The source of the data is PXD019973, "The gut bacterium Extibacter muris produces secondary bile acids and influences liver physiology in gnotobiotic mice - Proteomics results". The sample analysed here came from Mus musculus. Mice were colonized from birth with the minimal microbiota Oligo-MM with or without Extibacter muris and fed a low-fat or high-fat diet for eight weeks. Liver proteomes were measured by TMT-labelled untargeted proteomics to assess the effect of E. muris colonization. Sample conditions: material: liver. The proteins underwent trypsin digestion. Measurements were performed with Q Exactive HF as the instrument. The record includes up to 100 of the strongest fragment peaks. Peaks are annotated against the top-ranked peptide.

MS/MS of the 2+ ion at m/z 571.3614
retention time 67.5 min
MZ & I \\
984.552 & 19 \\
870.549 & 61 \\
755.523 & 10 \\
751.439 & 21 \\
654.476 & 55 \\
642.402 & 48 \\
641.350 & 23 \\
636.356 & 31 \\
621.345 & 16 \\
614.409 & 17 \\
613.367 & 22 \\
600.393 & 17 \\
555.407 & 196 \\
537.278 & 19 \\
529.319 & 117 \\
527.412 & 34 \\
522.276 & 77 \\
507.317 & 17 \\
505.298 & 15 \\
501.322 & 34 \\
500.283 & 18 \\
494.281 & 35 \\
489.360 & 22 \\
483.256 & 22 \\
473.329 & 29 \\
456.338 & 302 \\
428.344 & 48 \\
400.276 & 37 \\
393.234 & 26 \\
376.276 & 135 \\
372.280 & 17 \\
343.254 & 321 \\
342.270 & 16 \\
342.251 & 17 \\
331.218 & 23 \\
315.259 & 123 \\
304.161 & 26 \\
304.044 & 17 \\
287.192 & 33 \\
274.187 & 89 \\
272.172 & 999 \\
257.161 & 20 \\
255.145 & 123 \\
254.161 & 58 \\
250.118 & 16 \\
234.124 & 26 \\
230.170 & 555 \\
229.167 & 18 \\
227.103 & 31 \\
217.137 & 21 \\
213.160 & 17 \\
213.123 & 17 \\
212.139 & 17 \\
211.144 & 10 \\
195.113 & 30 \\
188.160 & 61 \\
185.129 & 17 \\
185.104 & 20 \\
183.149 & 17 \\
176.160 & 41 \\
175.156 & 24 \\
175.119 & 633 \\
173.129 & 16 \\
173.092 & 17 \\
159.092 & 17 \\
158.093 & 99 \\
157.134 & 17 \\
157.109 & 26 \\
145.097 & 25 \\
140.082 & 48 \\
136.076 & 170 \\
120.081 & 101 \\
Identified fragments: 157.109 y1-H2O; 158.093 y1-NH3; 175.119 y1; 213.160 internal LV; 230.170 whole tag; 254.161 y2-H2O; 255.145 y2-NH3; 272.172 y2; 315.259 a1; 343.254 b1; 428.344 a2; 456.338 b2; 527.412 a3; 555.407 b3; 654.476 b4; 755.523 b5; 870.549 b6
Best hit: (+229.16)-LLVVTDPR
Probability correct: 99%
Next best: none
Mods: a TMT 6/10/11-plex tag on the N-terminus
Calculated mass: 1140.7069 Da
Error: +1.1 ppm
Cleavages seen: 7 of 7
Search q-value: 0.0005
From protein: Small ribosomal subunit protein uS2 (Rpsa, P14206)
Position in protein: 121-128
Protein's organism: Mus musculus
Observed mass: 1140.708 Da
Probably mixed in: (+229.16)-GIEIPEVR (2+), giving 274.187 y2; 400.276 b2; 500.283 y4; 529.319 b3; 613.367 y5; 642.402 b4